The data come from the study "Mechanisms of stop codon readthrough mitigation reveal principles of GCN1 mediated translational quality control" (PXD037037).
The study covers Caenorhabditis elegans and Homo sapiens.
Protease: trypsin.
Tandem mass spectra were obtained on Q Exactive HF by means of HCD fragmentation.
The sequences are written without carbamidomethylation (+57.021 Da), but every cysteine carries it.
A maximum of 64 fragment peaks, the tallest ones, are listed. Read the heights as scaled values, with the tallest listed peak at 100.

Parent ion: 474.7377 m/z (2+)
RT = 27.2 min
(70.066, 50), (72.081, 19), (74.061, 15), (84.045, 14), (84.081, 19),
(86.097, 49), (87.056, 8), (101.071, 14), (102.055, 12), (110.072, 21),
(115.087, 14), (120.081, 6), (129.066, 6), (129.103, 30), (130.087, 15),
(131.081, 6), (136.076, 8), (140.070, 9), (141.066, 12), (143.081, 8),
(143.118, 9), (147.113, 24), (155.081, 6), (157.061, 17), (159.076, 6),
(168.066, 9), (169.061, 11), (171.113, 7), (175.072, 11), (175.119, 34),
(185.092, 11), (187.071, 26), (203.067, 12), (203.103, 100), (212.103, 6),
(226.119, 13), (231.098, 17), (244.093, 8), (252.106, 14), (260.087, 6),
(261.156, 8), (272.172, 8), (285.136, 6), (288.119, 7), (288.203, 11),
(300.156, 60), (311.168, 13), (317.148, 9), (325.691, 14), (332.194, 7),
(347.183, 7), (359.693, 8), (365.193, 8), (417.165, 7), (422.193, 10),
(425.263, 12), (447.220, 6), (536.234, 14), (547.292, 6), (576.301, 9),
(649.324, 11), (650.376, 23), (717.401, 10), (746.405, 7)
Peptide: SDGLDQSVK
Est. probability: 0.75
Lower-ranked matches: SATLEDANK (0.15)
Neutral mass: 947.461 Da
Peak labels (best match): {"147.113": "y1", "576.301": "y5", "746.405": "y7", "203.067": "b2", "260.087": "b3", "129.103": "y1-H2O", "130.087": "y1-NH3", "365.193": "y7-NH3++", "175.072": "a2", "72.081": "immonium V", "84.045": "immonium Q-NH3", "84.081": "immonium K-NH3", "86.097": "immonium L/I", "101.071": "immonium Q"}